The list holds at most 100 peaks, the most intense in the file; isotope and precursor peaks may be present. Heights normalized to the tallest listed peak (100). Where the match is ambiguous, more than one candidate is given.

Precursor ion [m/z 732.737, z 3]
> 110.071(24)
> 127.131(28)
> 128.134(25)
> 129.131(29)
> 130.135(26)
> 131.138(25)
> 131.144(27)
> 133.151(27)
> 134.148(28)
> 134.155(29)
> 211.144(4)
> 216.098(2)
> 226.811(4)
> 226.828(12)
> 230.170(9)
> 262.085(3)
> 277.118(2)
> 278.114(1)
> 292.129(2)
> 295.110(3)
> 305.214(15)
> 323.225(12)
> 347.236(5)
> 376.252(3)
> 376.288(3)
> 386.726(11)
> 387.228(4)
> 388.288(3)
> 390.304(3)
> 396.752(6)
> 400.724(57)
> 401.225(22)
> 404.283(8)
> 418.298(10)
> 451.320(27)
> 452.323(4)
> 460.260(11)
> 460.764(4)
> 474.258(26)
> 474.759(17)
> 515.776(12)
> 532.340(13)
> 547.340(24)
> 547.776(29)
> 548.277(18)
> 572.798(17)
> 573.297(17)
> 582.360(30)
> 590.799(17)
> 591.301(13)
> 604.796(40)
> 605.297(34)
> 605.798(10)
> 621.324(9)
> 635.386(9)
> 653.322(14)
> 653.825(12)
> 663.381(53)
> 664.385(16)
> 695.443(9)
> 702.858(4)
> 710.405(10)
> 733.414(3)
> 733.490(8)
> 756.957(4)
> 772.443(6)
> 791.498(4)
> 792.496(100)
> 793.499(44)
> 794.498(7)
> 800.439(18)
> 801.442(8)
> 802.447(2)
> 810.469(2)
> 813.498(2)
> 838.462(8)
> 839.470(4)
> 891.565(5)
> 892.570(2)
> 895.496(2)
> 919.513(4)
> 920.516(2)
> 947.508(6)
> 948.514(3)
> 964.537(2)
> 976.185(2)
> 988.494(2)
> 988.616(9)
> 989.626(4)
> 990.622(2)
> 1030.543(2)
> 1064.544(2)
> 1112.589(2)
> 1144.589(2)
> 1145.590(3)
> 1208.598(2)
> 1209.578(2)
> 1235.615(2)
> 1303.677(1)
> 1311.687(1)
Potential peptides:
* (tmtpro)-VAGMHFM(ox)NPVPLMK(tmtpro) | 99%
Molecular formula: C87[13C]14H164N20[15N]4O23S3 | Cleavages seen: 12 of 13 | From protein: 3-hydroxybutyryl-CoA dehydrogenase (Bd1850, Q6MM00) | Residues: 136-149
What each peak is: immonium H = 110.071, reporter = 127.131, reporter = 128.134, reporter = 129.131, reporter = 130.135, reporter = 131.138, reporter = 131.144, reporter = 133.151, reporter = 134.148, reporter = 134.155, internal PL = 211.144, internal M(ox)N = 262.085, internal FM(ox) = 295.110, cleaved tag = 305.214, a1 = 376.288, y4++ = 396.752, b5++ = 400.724, b5++ M+1 = 401.225, b1 = 404.283, y1 = 451.320, y1 M+1 = 452.323, b6++ = 474.258, b6++ M+1 = 474.759, b3 = 532.340, b7++ = 547.776, b7++ M+1 = 548.277, y2 = 582.360, b8++ = 604.796, b8++ M+1 = 605.297, b8++ M+2 = 605.798, a4 = 635.386, b9++ = 653.322, b9++ M+1 = 653.825, b4 = 663.381, b4 M+1 = 664.385, y3 = 695.443, b10++ = 702.858, a5 = 772.443, y4 = 792.496, y4 M+1 = 793.499, y4 M+2 = 794.498, b5 = 800.439, b5 M+1 = 801.442, b5 M+2 = 802.447, y5 = 891.565, y5 M+1 = 892.570, a6 = 919.513, a6 M+1 = 920.516, b6 = 947.508, b6 M+1 = 948.514, y6 = 988.616, y6 M+1 = 989.626, y6 M+2 = 990.622, b7-CH4SO = 1030.543, b8-CH4SO = 1144.589, b8-CH4SO M+1 = 1145.590

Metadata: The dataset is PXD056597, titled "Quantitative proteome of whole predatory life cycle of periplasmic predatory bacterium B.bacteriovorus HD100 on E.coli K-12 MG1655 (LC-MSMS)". Biological source: Bdellovibrio bacteriovorus HD100. Experimental condition: strain: HD100 and K-12 MG1655; material: cell pellet; genotype: wild type; medium: Ca/HEPES buffer. Proteolysis was carried out with trypsin. Spectra were acquired on Orbitrap Fusion Lumos.